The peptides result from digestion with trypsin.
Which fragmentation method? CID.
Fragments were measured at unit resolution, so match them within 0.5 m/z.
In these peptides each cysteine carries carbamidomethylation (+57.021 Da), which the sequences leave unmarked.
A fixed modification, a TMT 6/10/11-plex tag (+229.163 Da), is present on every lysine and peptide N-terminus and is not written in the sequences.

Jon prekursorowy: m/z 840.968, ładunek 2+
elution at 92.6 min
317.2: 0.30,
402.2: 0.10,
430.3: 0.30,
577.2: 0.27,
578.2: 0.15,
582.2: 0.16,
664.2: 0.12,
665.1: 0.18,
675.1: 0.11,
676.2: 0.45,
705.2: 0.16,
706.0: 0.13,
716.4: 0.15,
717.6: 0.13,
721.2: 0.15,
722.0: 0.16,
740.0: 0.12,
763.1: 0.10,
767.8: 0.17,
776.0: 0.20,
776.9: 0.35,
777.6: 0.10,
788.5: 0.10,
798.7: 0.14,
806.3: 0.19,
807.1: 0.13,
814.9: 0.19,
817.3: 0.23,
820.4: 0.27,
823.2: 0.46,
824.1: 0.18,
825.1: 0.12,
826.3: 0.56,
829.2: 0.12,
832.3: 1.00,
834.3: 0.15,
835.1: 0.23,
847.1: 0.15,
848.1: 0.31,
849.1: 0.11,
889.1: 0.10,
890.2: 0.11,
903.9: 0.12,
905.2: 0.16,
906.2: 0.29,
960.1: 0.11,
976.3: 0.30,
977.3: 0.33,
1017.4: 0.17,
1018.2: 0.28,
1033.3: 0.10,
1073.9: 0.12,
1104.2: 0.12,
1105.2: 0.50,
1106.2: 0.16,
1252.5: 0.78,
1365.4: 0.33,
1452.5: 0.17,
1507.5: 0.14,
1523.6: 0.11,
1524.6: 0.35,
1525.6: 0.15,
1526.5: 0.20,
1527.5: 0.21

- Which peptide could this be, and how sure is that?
  SIFSGIAAWSSVAR, probability 99%

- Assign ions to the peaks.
  317.2 → b1
402.2 → a2
430.3 → b2
577.2 → b3
664.2 → b4
705.2 → y6
721.2 → b5
776.0 → y7
806.3 → a6
829.2 → y8-H2O
834.3 → b6
847.1 → y8
960.1 → y9
976.3 → b8
1017.4 → y10

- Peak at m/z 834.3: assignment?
  mz=834.3; ion=b6; description=the first 6 residues (SIFSGI), charge 1+